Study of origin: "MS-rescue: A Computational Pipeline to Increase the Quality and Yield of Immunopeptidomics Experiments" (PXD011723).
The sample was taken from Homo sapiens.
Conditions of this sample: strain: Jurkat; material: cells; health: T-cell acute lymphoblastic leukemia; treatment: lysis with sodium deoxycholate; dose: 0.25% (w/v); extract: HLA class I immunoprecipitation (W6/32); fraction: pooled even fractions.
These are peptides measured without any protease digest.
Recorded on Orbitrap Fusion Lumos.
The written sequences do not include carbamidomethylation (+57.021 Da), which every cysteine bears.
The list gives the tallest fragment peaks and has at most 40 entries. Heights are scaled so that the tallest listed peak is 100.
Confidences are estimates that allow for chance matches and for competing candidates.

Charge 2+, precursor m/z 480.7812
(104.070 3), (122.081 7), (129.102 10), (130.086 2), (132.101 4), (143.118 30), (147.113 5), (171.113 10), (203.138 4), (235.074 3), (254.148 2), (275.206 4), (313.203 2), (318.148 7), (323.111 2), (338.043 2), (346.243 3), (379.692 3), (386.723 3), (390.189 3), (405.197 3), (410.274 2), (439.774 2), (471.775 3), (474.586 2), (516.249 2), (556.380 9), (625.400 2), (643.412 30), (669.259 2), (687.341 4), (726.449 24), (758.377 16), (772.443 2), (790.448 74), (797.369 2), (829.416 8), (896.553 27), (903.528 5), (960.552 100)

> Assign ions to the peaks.
147.113 = y1 +K, 275.206 = y2 +K, 346.243 = y3 +A, 556.380 = y5 +PL, 643.412 = y6 +S, 790.448 = y7 +M(ox), 903.528 = y8 +I, 171.113 = b2 +GI, 318.148 = b3 +M(ox), 129.102 = y1-H2O, 130.086 = y1-NH3, 625.400 = y6-H2O, 313.203 = y6-H2O++, 726.449 = y7-CH4SO, 772.443 = y7-H2O, 386.723 = y7-H2O++, 254.148 = b3-CH4SO, 143.118 = a2, 471.775 = prec-H2O++, 960.552 = prec, 235.074 = internal M(ox)S, 410.274 = internal PLAK

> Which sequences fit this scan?
1) GIM(ox)SPLAKK	0.99

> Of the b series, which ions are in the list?
b2 and b3.

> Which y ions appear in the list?
y1, y2, y3, y5, y6, y7 and y8.